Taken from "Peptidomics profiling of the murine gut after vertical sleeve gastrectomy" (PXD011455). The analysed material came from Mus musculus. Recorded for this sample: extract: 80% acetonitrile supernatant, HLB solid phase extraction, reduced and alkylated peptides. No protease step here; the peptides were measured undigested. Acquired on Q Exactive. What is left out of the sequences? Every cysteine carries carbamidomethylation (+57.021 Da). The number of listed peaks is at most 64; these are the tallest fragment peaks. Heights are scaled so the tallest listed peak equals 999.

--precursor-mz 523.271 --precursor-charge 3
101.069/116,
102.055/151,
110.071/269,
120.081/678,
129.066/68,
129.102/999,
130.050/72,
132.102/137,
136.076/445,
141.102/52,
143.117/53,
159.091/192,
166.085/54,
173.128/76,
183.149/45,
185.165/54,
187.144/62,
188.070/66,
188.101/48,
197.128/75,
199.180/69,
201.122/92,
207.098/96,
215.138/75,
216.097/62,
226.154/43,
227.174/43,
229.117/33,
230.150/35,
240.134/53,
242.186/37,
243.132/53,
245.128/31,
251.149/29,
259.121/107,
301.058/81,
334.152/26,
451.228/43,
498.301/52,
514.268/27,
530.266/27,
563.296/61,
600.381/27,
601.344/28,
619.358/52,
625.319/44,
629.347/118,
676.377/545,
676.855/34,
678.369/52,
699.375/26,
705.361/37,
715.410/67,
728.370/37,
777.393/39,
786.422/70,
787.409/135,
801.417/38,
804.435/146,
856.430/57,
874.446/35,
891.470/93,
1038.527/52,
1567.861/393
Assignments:
y1 +I: 132.102
y5: 619.358
y6 +G: 676.377
y7 +Q: 804.435
y8 +S: 891.470
y9 +F: 1038.527
y11(2+) +KW: 676.855
b2 +NT: 216.097
b4 +KW: 530.266
y5-18: 601.344
y7-18: 786.422
y7-17: 787.409
y8-17: 874.446
a2: 188.101
internal-TKWF: 563.296
imm(F): 120.081
imm(W): 159.091
Interpretation: NTKWFSQGSRPFI
Match confidence: high
Mods: none; Formula: C73H106N20O19; Calculated mass: 1566.7943 Da; Backbone bonds with an ion: 7 of 12; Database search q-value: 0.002